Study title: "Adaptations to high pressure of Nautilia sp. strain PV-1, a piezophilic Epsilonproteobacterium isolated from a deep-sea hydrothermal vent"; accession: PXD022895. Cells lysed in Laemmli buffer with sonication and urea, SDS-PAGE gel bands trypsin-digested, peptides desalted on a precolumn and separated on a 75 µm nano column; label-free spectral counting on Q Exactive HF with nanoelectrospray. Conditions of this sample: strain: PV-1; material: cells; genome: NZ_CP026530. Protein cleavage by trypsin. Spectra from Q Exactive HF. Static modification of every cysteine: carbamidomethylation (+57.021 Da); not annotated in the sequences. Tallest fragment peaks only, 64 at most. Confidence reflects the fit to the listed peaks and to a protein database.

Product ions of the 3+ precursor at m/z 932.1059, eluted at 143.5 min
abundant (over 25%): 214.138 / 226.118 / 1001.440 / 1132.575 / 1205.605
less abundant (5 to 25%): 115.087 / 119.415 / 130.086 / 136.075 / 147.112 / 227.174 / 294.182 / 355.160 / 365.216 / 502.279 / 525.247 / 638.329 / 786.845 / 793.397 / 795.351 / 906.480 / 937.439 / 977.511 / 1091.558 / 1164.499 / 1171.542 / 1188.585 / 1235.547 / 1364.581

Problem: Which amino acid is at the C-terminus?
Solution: Lysine, i.e. K.

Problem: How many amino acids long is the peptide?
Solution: Number of residues: 24.

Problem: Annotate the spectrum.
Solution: {"147.112": "y1", "294.182": "y2", "365.216": "y3", "525.247": "y4", "638.329": "y5", "1001.440": "y8", "1164.499": "y9", "1235.547": "y10", "1364.581": "y11", "795.351": "y13++", "793.397": "b7", "906.480": "b8", "977.511": "b9", "1091.558": "b10", "1205.605": "b11", "130.086": "y1-NH3", "937.439": "y8-CH4SO", "1171.542": "y10-CH4SO", "786.845": "y13-NH3++", "1188.585": "b11-NH3", "226.118": "internal PQ", "227.174": "internal LI", "355.160": "internal PQE", "136.075": "imm(Y)"}

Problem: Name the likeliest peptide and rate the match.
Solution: DAGWIHLIANNPQEAYDM(ox)TLCAFK - confident, 99%

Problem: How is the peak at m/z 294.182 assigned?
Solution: m/z 294.182 is assigned as y2, that is, the last 2 residues (FK), charge 1+.